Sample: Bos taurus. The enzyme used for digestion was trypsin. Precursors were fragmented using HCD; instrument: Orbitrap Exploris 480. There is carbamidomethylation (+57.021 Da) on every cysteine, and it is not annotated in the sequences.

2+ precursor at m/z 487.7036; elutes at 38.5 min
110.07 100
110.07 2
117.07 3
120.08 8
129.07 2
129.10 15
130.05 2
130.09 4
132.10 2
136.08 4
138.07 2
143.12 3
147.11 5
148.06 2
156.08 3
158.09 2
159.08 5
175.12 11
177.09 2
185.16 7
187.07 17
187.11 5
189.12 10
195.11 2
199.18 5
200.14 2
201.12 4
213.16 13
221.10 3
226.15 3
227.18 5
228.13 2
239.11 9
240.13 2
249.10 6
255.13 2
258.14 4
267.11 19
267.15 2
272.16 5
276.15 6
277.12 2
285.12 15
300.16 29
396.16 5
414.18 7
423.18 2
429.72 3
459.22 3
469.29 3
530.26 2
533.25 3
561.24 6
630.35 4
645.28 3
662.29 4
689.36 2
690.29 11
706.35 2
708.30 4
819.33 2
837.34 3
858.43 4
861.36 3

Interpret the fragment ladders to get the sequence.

Converting the precursor at m/z 487.7036 (2+) to neutral mass gives 973.393 Da.

Take water plus a proton (19.018) as the start and read the y series from the C-terminus:
y1 148.06: +129.04 = E
y2 285.12: +137.06 = H
y 708.30: +423.18 = an unassigned stretch
y 837.34: +129.04 = E
MH+ minus the last y ion: 137.06 = H

Stepping through the b ions from the N-terminus, beginning from a proton (1.007):
b2 267.11: +266.10 = a mass that would fit E + H
b3 414.18: +147.07 = F
b4 561.24: +147.06 = F
b5 690.29: +129.05 = E
From the last b ion to the whole peptide (MH+, less water): 266.10 = a mass that would fit E + H

The spectrum is assigned to HEFFEHE, calculated mass 973.393 Da.

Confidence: 0.99
Marked peaks: imm H (110.07) | b_2+ (267.11) | y_2+ (285.12) | b_5+ (690.29) | a_2+ (239.11) | imm F (120.08) | b_3+ (414.18) | b_2-H2O+ (249.10) | b_4+ (561.24) | b_3-H2O+ (396.16) | y_5+ (708.30) | a_5+ (662.29) | y_6+ (837.34) | a_4+ (533.25) | int EF (277.12) | y_6-H2O+ (819.33) | y_1+ (148.06) | y_1-H2O+ (130.05)